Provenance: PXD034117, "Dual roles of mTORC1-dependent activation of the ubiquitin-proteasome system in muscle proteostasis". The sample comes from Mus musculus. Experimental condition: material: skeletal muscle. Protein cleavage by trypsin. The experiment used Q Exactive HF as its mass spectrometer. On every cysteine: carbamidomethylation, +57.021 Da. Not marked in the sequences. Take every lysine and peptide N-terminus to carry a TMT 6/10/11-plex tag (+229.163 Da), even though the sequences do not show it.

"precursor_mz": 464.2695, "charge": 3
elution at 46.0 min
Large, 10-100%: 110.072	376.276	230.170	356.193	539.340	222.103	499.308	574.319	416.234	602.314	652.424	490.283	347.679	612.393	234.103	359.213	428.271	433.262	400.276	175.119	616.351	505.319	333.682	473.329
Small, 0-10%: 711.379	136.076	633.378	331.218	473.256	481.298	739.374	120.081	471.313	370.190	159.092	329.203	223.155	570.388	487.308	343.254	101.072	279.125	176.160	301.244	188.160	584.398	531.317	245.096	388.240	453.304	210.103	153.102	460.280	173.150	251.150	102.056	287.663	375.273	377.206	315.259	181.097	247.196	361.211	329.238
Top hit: EGWHLYK
Estimated confidence: 99%
Formula: C61[13C]8H101N13[15N]2O15
Protein match: Macrophage mannose receptor 1 (Mrc1, Q61830)
Taxon: Mus musculus
Order not shown by the fragments: none
Interpreted peaks:
y_1 +K	376.276
y_2 +Y	539.340
y_3 +L	652.424
b_1 +E	359.213
b_2 +G	416.234
b_3 +W	602.314
b_4 +H	739.374
b_4(2+)	370.190
a_1	331.218
a_2	388.240
a_3	574.319
a_4	711.379
int HL-CO	223.155
int HL	251.150
imm E	102.056
imm H	110.072
imm Y	136.076
imm W	159.092
whole tag	230.170